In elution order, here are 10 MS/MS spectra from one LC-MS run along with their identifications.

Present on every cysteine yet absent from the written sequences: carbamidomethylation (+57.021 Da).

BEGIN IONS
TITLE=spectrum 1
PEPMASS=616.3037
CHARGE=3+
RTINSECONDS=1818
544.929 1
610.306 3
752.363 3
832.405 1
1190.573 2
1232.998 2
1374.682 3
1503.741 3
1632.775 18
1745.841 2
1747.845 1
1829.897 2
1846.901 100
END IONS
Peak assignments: 832.41 y7, 1190.57 y10 +RSD, 1374.68 y12 +AI, 1503.74 y13 +E, 752.36 y13++, 1632.78 y14 +E, 544.93 y14+++, 1745.84 y15 +L, 610.31 parent-H2O+++, 1846.90 parent
Peptide call: TLEEAIRSDTSGHFQR
Conf.: probable, 90%
Monoisotopic mass: 1845.8969 Da
Mass error: -4.1 ppm
Matched intensity: 96%
Bond coverage: 6 of 15
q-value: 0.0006
Protein: Annexin A11 (ANXA11, P27214)

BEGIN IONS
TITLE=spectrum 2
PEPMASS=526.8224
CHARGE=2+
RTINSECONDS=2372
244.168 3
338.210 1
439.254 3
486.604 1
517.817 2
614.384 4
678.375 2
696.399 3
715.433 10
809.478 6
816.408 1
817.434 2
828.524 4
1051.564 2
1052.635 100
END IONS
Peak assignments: 244.17 y2 +PK, 614.38 y5 +KEL, 715.43 y6 +T, 828.52 y7 +I, 338.21 b3 +[Gln->pyro-Glu]-QLI, 439.25 b4 +T, 696.40 b6 +KE, 809.48 b7 +L, 678.38 b6-H2O, 517.82 parent-H2O++, 1052.64 parent
Peptide call: [Gln->pyro-Glu]-QLITKELPK
Conf.: confident, 99%
Monoisotopic mass: 1051.6277 Da
Mass error: +2.4 ppm
Matched intensity: 96%
Bond coverage: 5 of 8
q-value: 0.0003
Protein: Protein S100-A12 (S100A12, P79105)

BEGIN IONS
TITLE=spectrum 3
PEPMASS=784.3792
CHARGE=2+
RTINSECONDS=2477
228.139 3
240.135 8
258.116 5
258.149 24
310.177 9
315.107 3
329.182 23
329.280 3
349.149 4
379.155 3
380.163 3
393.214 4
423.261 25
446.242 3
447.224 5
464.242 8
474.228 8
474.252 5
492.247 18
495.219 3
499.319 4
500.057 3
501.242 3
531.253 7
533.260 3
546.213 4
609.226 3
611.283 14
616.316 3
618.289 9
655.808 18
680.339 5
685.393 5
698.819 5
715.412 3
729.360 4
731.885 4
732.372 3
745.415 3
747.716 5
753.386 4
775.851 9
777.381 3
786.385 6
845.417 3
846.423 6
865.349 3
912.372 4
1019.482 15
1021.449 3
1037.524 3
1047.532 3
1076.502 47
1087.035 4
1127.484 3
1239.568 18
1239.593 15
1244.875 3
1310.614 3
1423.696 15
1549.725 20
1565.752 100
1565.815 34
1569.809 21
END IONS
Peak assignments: 310.18 y2 +YK, 423.26 y3 +L, 685.39 y5 +YV, 845.42 y6 +C, 1019.48 y8 +SS, 1076.50 y9 +G, 1239.57 y10 +Y, 1310.61 y11 +A, 655.81 y11++, 1423.70 y12 +I, 258.15 b3 +GSI, 329.18 b4 +A, 492.25 b5 +Y, 501.24 y8-H2O++, 611.28 y10-H2O++, 240.14 b3-H2O, 474.23 b5-H2O, 531.25 b6-H2O, 618.29 b7-H2O, 865.35 b9-H2O, 1127.48 b11-H2O, 775.85 parent-NH3++
Peptide call: GSIAYGSSCYVLYK
Conf.: confident, 99%
Monoisotopic mass: 1566.7388 Da
Mass error: +3.2 ppm
Matched intensity: 46%
Bond coverage: 9 of 13
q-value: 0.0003

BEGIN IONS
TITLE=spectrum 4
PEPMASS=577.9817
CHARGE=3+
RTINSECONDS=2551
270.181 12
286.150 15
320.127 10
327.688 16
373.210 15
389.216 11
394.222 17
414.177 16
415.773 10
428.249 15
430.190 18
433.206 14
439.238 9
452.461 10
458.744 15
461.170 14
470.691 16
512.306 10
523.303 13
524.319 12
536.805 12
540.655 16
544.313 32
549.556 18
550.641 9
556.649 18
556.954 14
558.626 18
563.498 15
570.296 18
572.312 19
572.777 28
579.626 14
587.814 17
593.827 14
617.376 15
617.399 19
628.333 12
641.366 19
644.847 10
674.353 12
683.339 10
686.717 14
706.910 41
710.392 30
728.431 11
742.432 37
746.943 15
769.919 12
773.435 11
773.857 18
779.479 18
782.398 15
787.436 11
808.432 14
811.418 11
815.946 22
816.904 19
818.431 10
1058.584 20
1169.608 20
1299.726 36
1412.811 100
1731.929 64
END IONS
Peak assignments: 373.21 y6++, 1058.58 y9 +IEA, 593.83 y10++ +Q, 1299.73 y11 +L, 1412.81 y12 +I, 706.91 y12++, 742.43 y13++ +A, 815.95 y14++ +M[Oxidation], 320.13 b3 +TM[Oxidation]A, 433.21 b4 +I, 674.35 b6 +LQ, 787.44 b7 +I, 1169.61 y10-NH3, 641.37 y11-H2O++, 556.65 parent-CH4SO+++, 572.31 parent-NH3+++, 1731.93 parent
Peptide call: TM[Oxidation]AILQIEAEKAELR
Conf.: confident, 99%
Monoisotopic mass: 1730.9237 Da
Mass error: -0.2 ppm
Matched intensity: 40%
Bond coverage: 8 of 14
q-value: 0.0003
Protein: NADH dehydrogenase [ubiquinone] 1 beta subcomplex subunit 5, mitochondrial (NDUFB5, Q02380)

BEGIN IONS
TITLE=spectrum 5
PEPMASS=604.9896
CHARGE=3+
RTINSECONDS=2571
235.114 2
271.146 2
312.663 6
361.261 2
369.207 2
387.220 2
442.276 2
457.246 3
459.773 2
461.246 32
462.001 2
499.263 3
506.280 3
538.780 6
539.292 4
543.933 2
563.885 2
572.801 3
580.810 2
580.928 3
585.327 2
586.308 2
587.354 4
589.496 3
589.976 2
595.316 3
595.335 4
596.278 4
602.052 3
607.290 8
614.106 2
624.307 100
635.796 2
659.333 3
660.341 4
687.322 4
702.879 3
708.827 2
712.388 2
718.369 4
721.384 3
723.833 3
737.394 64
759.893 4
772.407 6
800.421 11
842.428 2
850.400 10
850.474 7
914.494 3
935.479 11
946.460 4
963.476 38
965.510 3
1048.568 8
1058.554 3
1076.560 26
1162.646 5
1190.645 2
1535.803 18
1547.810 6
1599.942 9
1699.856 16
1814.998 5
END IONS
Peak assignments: 461.25 y4, 624.31 y5 +Y, 312.66 y5++, 737.39 y6 +L, 369.21 y6++, 850.47 y7 +L, 1699.86 y14, 850.40 b7, 963.48 b8 +L, 1076.56 b9 +L, 538.78 b9++, 595.34 b10++ +L, 607.29 y5-NH3, 702.88 y12-H2O++, 759.89 y13-H2O++, 946.46 b8-NH3, 1058.55 b9-H2O, 718.37 b12-H2O++, 935.48 a8, 1048.57 a9
Peptide call: LYNTKDDLLLYTNAR
Conf.: probable, 90%
Monoisotopic mass: 1811.9418 Da
Mass error: +2.9 ppm
Matched intensity: 69%
Bond coverage: 6 of 14
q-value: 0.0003
Protein: Olfactomedin 4 (OLFM4, F1MVJ8)

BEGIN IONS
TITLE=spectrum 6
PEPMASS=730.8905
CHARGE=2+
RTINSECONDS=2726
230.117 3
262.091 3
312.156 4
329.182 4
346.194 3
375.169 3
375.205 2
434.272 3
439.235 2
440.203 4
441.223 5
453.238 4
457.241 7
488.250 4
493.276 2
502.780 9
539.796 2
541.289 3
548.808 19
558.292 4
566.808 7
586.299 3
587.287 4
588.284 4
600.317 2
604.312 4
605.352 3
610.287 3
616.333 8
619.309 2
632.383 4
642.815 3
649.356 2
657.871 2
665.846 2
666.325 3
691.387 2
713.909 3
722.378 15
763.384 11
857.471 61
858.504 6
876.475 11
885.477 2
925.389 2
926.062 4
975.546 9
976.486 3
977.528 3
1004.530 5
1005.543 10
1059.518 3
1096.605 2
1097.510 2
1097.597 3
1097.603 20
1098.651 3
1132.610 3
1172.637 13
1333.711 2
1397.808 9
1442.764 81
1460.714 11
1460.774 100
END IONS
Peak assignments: 857.47 y8, 1004.53 y9 +F, 502.78 y9++, 1132.61 y10 +Q, 566.81 y10++, 616.33 y11++ +V, 230.12 b2 +QT, 329.18 b3 +V, 457.24 b4 +Q, 604.31 b5 +F, 558.29 y10-NH3++, 312.16 b3-NH3, 439.24 b4-H2O, 586.30 b5-H2O, 587.29 b5-NH3, 722.38 parent-NH3++, 1460.77 parent, 375.21 VQF internal
Peptide call: QTVQFPEANSLVK
Conf.: probable, 90%
Monoisotopic mass: 1459.7671 Da
Mass error: -0.4 ppm
Matched intensity: 45%
Bond coverage: 4 of 12
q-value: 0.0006

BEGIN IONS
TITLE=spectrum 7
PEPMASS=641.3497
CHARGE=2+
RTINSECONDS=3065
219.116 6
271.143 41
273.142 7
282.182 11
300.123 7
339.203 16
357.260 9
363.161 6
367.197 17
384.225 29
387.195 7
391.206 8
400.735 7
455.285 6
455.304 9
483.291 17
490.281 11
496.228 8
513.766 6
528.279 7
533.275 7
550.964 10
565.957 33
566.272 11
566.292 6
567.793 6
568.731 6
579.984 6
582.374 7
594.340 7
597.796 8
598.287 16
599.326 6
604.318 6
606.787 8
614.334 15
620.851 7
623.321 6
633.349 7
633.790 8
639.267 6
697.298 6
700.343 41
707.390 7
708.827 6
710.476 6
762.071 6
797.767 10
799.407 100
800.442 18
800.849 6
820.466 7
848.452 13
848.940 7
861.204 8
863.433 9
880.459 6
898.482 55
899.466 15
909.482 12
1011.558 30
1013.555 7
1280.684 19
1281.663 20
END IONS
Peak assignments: 700.34 y5, 799.41 y6 +V, 898.48 y7 +V, 1011.56 y8 +I, 271.14 b3 +GNV, 384.23 b4 +I, 483.29 b5 +V, 391.21 y6-H2O++, 880.46 y7-H2O, 604.32 y10-NH3++, 367.20 b4-NH3
Peptide call: GNVIVVTFNYR
Conf.: probable, 90%
Monoisotopic mass: 1280.6877 Da
Mass error: -2.2 ppm
Matched intensity: 42%
Bond coverage: 4 of 10
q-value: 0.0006
Protein: Bile salt-activated lipase (CEL, P30122)

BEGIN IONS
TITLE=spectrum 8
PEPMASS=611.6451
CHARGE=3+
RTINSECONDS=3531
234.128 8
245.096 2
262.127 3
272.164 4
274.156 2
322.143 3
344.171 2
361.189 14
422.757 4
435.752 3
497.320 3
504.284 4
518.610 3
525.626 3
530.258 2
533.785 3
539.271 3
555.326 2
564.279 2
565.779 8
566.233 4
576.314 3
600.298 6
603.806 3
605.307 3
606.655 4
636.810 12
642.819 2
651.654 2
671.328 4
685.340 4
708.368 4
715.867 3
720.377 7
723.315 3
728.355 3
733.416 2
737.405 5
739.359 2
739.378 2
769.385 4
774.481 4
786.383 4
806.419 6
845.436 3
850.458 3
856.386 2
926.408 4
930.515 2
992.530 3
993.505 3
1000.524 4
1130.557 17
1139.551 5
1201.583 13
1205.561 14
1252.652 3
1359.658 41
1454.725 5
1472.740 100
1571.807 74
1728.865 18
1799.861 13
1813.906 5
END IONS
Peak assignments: 720.38 y6, 993.51 y8 +CL, 1130.56 y9 +H, 565.78 y9++, 1201.58 y10 +A, 636.81 y11++ +A, 1359.66 y12 +S, 1472.74 y13 +L, 1571.81 y14 +V, 361.19 b3 +NFV, 642.82 b12++, 671.33 y12-H2O++, 1454.73 y13-H2O, 728.36 y13-NH3++, 245.10 b2-NH3, 605.31 b11-H2O++, 234.13 a2
Peptide call: NFVLSAAHCLNGLNFR
Conf.: confident, 99%
Monoisotopic mass: 1831.9152 Da
Mass error: -0.9 ppm
Matched intensity: 62%
Bond coverage: 9 of 15
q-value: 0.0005
Protein: Elastase, neutrophil expressed (ELANE, G3MWP1)

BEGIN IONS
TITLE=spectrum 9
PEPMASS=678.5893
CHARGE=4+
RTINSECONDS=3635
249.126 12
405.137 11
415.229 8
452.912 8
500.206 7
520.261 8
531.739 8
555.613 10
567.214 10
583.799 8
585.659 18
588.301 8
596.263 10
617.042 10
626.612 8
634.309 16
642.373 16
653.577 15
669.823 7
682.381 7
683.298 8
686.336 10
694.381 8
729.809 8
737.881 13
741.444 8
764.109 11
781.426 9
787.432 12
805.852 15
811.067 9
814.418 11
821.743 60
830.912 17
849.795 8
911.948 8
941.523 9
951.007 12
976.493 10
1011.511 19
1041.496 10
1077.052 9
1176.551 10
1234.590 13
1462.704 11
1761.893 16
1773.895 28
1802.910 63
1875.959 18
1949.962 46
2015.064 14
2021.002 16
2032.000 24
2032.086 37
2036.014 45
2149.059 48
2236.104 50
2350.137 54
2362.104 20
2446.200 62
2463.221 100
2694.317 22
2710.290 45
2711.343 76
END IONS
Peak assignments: 642.37 y5, 741.44 y6 +V, 1802.91 y14, 1949.96 y15 +F, 2021.00 y16 +A, 2149.06 y17 +Q, 2236.10 y18 +S, 2350.14 y19 +N, 2463.22 y20 +L, 821.74 y20+++, 249.13 b2 +TF, 2446.20 y20-NH3, 1176.55 b19-NH3++, 2711.34 parent
Peptide call: TFLNSQAFPEERYYSHVLWAPR
Conf.: probable, 90%
Monoisotopic mass: 2710.3292 Da
Mass error: -0.4 ppm
Matched intensity: 47%
Bond coverage: 9 of 21
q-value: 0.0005
Protein: Aminopeptidase NAALADL1 (NAALADL1, A6QPB7)

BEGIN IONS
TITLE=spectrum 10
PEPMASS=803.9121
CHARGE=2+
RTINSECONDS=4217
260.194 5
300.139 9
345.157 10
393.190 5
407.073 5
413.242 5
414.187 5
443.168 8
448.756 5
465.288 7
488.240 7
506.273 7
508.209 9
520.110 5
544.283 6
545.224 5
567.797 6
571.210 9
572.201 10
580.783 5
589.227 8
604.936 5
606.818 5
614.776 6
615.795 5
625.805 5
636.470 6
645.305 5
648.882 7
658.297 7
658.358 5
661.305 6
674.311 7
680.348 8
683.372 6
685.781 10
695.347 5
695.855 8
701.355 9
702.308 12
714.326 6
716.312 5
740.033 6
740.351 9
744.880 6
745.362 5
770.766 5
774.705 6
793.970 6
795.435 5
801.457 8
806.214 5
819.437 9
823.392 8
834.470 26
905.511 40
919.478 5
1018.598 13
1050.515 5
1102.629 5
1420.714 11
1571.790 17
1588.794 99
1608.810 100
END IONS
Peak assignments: 834.47 y7, 905.51 y8 +A, 1018.60 y9 +L, 1420.71 y13, 345.16 b3 +WGT, 589.23 b5 +DE, 702.31 b6 +L, 571.21 b5-H2O, 674.31 a6
Peptide call: WGTDELAFNELLAK
Conf.: probable, 90%
Monoisotopic mass: 1605.8039 Da
Mass error: +3.6 ppm
Matched intensity: 20%
Bond coverage: 5 of 13
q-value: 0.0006

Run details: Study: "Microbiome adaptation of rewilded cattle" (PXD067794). The sample material stems from Bos taurus. Enzymatic digestion was performed using trypsin. Measured on timsTOF Pro.